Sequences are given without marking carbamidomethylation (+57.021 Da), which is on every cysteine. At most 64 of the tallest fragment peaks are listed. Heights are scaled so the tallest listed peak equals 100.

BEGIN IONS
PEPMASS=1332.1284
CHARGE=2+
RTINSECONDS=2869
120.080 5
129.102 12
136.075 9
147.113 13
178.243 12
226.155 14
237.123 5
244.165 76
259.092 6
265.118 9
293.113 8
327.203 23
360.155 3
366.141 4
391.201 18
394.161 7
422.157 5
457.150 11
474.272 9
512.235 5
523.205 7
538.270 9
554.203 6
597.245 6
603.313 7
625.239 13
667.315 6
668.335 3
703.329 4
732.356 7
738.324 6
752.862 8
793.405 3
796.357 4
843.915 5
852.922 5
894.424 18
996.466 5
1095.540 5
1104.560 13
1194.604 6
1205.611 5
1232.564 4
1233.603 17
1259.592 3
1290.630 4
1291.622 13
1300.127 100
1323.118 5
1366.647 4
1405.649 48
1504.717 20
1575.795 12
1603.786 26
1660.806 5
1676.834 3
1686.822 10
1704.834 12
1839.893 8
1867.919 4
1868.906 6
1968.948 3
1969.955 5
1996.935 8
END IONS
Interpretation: [Glu->pyro-Glu]-EQCGPALRPIEGDVVTYEEFM[Oxidation]PK (prob. 35%)
Neutral mass: 2662.242 Da
Peak labels:
- 1300.127: precursor-64^2+
- 244.165: y2
- 1405.649: b13
- 1603.786: b15
- 327.203: y3-64
- 1504.717: b14
- 894.424: b8
- 391.201: y3
- 1233.603: b11
- 226.155: y2-18
- 147.113: y1
- 625.239: b6
- 1104.560: b10
- 1575.795: a15
- 1704.834: b16
- 129.102: y1-18
- 457.150: b4
- 1686.822: b16-18
- 265.118: internal-TY
- 538.270: y4
- 136.075: Y immonium
- 474.272: y4-64
- 293.113: internal-YE
- 1996.935: b18
- 752.862: b14^2+
- 603.313: y5-64
- 732.356: y6-64
- 394.161: internal-TYE
- 523.205: internal-TYEE
- 597.245: a6
- 738.324: b7
- 259.092: internal-EE
- 554.203: b5
- 1194.604: y10-64
- 667.315: y5
- 843.915: b16-18^2+
- 1095.540: y19-17^2+
- 852.922: b16^2+
- 120.080: F immonium
- 996.466: y8-64
- 237.123: internal-TY-28
- 422.157: internal-YEE
- 1969.955: a18 M+1
- 512.235: internal-PIEGD
- 1205.611: a11
- 1323.118: precursor-18^2+
- 703.329: b13^2+
- 796.357: y6
- 1366.647: y12-64
- 1290.630: b12
- 1676.834: a16
- 1968.948: a18

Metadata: Derived from Prevotella intermedia ATCC 25611 = DSM 20706. Conditions of this sample: strain: ATCC 25611; medium: brain-heart infusion and tryptic soy broth with hemin, vitamin K and cysteine; time: 24 h growth. The protease used was trypsin. The data come from Orbitrap Fusion Lumos.